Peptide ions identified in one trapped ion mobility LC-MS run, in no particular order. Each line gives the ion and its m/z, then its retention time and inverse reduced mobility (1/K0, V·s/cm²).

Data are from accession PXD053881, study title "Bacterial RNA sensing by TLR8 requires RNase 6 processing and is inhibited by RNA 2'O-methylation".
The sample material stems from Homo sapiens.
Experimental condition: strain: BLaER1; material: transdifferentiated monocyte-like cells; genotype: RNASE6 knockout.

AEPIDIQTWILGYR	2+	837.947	87.8	1.039
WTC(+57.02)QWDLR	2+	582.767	52.4	0.874
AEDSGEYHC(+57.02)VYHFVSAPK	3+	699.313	39.8	0.928
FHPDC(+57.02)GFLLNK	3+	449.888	46.7	0.707
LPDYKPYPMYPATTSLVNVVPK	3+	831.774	77.0	0.962
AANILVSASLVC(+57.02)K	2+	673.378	61.3	0.958
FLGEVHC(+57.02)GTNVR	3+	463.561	22.1	0.757
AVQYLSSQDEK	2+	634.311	17.0	0.930
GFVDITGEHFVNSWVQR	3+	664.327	76.6	0.852
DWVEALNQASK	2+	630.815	61.6	0.923
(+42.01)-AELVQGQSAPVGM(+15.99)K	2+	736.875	48.7	1.026
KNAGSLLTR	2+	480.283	8.8	0.833
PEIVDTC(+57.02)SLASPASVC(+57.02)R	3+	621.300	55.4	0.915
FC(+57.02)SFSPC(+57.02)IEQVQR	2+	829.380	55.3	1.044
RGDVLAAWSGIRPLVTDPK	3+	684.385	69.7	0.986
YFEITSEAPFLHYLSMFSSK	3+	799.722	91.7	0.934